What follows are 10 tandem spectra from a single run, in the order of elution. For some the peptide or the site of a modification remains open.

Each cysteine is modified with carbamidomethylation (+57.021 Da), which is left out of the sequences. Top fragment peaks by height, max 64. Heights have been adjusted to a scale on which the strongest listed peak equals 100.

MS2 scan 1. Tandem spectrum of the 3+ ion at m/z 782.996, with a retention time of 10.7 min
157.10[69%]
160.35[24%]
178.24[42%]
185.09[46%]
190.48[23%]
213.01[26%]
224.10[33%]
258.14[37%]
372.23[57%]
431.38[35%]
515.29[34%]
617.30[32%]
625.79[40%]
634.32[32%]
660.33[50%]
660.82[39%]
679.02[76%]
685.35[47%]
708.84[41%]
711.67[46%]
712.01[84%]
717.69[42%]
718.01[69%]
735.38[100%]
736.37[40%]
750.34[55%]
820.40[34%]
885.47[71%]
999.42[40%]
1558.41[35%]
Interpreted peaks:
ion	m/z
y3	372.23
y6	660.33
y8	885.47
y11(2+)	625.79
b2	185.09
b5	515.29
b5(2+)	258.14
y13-H3PO4(2+)	708.84
b6-H2O	634.32
b7-H3PO4	735.38
b9-H3PO4	999.42
a2	157.10
prec-H3PO4(3+)	750.34
Candidate: SPTKTHT(ph)PS(ph)PTS(ph)PKSNSPQK
Estimated confidence: very weak
Other contenders: SPTKT(ph)HTPS(ph)PTS(ph)PKSNSPQK [very weak]; SPT(ph)KTHTPS(ph)PTS(ph)PKSNSPQK [very weak]; S(ph)PTKTHTPS(ph)PTS(ph)PKSNSPQK [very weak]

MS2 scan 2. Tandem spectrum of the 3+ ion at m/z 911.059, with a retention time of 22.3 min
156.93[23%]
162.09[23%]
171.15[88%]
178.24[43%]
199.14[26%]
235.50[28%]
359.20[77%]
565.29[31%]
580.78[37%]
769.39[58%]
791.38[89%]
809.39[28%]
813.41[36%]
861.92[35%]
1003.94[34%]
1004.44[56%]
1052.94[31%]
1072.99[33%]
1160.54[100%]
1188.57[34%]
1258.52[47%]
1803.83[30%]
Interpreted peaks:
ion	m/z
y3	359.20
y7	809.39
y11	1258.52
b2	199.14
y7-H2O	791.38
y11-H3PO4	1160.54
y11-H3PO4(2+)	580.78
y19-H3PO4(2+)	1003.94
a2	171.15
y19-H3PO4(2+) isotope	1004.44
Candidate: VVN(deam)GPASPSESTSEEPGS(ph)QPEHSPSR at M+1
Estimated confidence: very weak
Other contenders: VVNGPASPSESTSEEPGSQPEHS(ph)PSR at M+2 [very weak]

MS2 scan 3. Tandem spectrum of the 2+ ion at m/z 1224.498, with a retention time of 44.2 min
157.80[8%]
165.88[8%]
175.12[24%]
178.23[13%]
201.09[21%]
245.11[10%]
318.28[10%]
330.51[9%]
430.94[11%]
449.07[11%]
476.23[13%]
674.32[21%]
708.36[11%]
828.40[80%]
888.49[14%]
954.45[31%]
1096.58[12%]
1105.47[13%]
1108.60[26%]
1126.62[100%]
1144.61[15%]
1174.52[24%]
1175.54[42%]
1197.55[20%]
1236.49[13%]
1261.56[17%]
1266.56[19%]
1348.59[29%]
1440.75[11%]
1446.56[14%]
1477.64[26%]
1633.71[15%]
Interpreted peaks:
ion	m/z
y1	175.12
y3	476.23
y5	674.32
y7	828.40
y13	1446.56
b2	201.09
y9-H3PO4	954.45
y11-H3PO4	1174.52
y12-H3PO4	1261.56
y13-H3PO4	1348.59
y14-H3PO4	1477.64
y16-H3PO4	1633.71
Candidate: AEAENNSGVESSGYGS(ph)PGPTWDR at M+1
Estimated confidence: very strong
Other contenders: -
Monoisotopic mass: 2445.9710 Da
Order taken from the database: A1-E2, A3-E10, S11-S16, P17-G18, P19-T20, W21-D22

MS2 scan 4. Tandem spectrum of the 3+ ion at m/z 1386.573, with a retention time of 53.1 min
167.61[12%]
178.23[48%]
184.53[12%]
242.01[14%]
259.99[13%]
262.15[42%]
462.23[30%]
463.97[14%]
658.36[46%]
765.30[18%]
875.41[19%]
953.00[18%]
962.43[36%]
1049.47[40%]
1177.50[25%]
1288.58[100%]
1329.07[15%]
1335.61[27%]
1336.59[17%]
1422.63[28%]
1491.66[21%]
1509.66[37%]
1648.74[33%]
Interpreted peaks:
ion	m/z
y2	262.15
y4	462.23
y6	658.36
y8	875.41
y9	962.43
y10	1049.47
y11	1177.50
y13	1335.61
y14	1422.63
y15	1509.66
b7	765.30
b16	1648.74
y15-H2O	1491.66
Candidate: TSSSSEWPSEPSKGNSLDS(ph)DECSLSSGTQSSGCPVAESR at M+1
Estimated confidence: very weak
Other contenders: TSSSSEWPS(ph)EPSKGNSLDSDECSLSSGTQSSGCPVAESR at M+1 [very weak]; TSSSSEWPSEPSKGNS(ph)LDSDECSLSSGTQSSGCPVAESR at M+1 [very weak]; TSSSSEWPSEPS(ph)KGNSLDSDECSLSSGTQSSGCPVAESR at M+1 [very weak]

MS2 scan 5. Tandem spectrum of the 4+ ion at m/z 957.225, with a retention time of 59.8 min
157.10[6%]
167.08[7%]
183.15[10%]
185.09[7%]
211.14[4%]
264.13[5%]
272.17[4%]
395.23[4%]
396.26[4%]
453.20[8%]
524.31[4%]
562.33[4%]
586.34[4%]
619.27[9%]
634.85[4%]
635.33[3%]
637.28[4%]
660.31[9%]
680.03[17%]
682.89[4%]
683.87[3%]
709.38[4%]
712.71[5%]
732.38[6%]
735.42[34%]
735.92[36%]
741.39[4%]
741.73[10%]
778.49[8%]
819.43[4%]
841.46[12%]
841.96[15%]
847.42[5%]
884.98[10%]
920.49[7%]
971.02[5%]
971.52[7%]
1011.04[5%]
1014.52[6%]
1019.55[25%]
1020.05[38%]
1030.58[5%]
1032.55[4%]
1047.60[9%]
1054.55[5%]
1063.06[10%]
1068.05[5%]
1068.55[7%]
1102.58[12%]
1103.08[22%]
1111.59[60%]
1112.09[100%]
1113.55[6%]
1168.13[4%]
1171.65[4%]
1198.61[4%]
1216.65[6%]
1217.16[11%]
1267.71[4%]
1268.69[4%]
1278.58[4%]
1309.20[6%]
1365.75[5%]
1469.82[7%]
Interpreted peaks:
ion	m/z
y2	272.17
y10	1047.60
y10(2+)	524.31
y14	1469.82
y14(2+)	735.42
y16(2+)	841.46
y17(2+)	884.98
y18(2+)	920.49
y19(2+)	971.02
y20(2+)	1019.55
y20(3+)	680.03
y10-NH3	1030.58
y20-NH3(2+)	1011.04
y22-H3PO4(2+)	1102.58
b4-H3PO4	396.26
b6-H2O	660.31
internal PSPL	395.23
internal PPEE	453.20
internal PSPPEE	637.28
y14(2+) isotope	735.92
y16(2+) isotope	841.96
y19(2+) isotope	971.52
y20(2+) isotope	1020.05
y22-H3PO4(2+) isotope	1103.08
Candidate: IAKT(ph)PSPPEEPSPLPS(ph)PTASPN(deam)HTLAPASPAPVRPR
Estimated confidence: strong
Other contenders: -
Monoisotopic mass: 3824.8540 Da
Order taken from the database: I1-S16, P21-N22, H23-A26, P27-R34, P35-R36

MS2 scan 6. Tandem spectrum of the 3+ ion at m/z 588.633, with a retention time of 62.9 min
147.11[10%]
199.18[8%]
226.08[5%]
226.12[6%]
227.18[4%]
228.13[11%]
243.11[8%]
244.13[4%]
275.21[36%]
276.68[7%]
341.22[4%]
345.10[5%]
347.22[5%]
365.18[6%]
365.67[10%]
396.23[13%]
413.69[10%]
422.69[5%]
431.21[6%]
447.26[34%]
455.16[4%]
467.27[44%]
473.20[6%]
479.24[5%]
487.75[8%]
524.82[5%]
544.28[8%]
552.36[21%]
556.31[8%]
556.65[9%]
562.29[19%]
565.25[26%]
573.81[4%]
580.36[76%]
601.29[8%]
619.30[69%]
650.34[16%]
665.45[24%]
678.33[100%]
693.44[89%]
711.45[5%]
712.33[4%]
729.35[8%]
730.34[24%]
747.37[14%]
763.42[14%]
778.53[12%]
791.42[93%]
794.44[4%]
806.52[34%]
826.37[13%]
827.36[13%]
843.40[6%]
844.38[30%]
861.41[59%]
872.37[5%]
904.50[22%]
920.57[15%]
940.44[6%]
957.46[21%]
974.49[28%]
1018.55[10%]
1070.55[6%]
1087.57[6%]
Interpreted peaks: no assignments
Candidate: no reliable match

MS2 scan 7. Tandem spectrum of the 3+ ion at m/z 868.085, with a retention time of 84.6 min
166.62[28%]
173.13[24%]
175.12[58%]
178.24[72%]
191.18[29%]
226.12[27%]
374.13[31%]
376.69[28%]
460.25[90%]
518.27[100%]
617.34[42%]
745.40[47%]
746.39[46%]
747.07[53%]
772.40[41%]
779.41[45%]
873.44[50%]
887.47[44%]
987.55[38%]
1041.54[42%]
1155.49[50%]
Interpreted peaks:
ion	m/z
y1	175.12
y6	518.27
y7	617.34
y8	745.40
y9	873.44
b9	1155.49
Candidate: TCFS(ph)PNRVIGLSSDLQQVGGASAR at M+2
Estimated confidence: moderate
Other contenders: T(ph)CFSPNRVIGLSSDLQQVGGASAR at M+2 [very weak]

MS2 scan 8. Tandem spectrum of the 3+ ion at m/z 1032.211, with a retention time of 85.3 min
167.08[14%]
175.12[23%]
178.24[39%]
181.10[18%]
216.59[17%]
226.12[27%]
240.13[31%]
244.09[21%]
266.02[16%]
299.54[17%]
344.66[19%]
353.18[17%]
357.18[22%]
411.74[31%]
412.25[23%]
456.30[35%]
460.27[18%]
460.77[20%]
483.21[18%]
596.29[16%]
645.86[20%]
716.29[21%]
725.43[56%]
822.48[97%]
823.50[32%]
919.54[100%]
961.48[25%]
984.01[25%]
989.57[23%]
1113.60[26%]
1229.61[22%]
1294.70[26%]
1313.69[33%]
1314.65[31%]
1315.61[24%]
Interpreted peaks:
ion	m/z
y1	175.12
y4	456.30
y7	725.43
y8	822.48
y8(2+)	411.74
y9	919.54
y9(2+)	460.27
b3-H2O	240.13
internal INE	357.18
y9(2+) isotope	460.77
Candidate: LSGINEIPRPFS(ph)PPVTSNTSPPPTAPLAR at M+1
Estimated confidence: very weak
Other contenders: LSGINEIPRPFSPPVTSNTS(ph)PPPTAPLAR at M+1 [very weak]

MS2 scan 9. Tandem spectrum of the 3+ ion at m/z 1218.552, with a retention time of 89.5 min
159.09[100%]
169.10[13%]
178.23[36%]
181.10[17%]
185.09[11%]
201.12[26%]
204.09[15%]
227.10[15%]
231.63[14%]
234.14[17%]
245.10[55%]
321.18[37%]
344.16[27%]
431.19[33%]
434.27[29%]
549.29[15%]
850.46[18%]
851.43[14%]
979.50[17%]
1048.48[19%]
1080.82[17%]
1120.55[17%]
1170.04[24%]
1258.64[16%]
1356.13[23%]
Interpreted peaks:
ion	m/z
y2	234.14
y3	321.18
y4	434.27
y5	549.29
y8	850.46
y9	979.50
a2	201.12
internal SP	185.09
internal PM(ox)	245.10
internal PM(ox)V	344.16
imm W	159.09
Candidate: DLWPM(ox)VSPEDTQSLSFSEES(ph)PSKETSLDISSK at M+1
Estimated confidence: very weak
Other contenders: DLWPM(ox)VS(ph)PEDTQSLSFSEESPSKETSLDISSK at M+1 [very weak]; DLW(ox)PMVS(ph)PEDTQSLSFSEESPSKETSLDISSK at M+1 [very weak]

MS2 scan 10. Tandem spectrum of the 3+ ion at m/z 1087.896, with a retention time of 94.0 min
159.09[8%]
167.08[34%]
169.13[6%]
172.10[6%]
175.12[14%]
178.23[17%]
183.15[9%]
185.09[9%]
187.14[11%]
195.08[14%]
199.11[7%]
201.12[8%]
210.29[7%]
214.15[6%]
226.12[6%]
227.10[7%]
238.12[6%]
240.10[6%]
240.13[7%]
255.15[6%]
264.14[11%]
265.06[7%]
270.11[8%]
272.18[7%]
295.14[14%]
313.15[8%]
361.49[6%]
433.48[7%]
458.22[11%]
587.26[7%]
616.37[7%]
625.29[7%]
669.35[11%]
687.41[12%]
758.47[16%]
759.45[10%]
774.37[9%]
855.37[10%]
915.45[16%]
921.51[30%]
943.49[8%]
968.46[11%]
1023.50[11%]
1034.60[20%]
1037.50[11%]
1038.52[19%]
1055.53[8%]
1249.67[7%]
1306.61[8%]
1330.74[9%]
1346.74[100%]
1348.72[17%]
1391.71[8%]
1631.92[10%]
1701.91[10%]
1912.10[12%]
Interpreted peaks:
ion	m/z
y1	175.12
y5	616.37
y6	687.41
y8	921.51
y9	1034.60
y11	1249.67
y12	1346.74
y16	1701.91
a2	187.14
internal PSQ-H2O	295.14
internal PSQ	313.15
Candidate: TLPS(ph)PPPEEAHLPLAGQVPSQLYAASLLQR at M+1
Estimated confidence: moderate
Other contenders: T(ph)LPSPPPEEAHLPLAGQVPSQLYAASLLQR at M+1 [very weak]

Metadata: Biological source: Mus musculus. Recorded for this sample: strain: C57; material: sensorimotor cortex homogenate; treatment: monomeric alpha-synuclein (control); time: 3 months post-injection; extract: phosphopeptide enrichment (PolyMAC). Proteolysis was carried out with trypsin. Note that the data were acquired on Orbitrap Fusion Lumos with HCD fragmentation.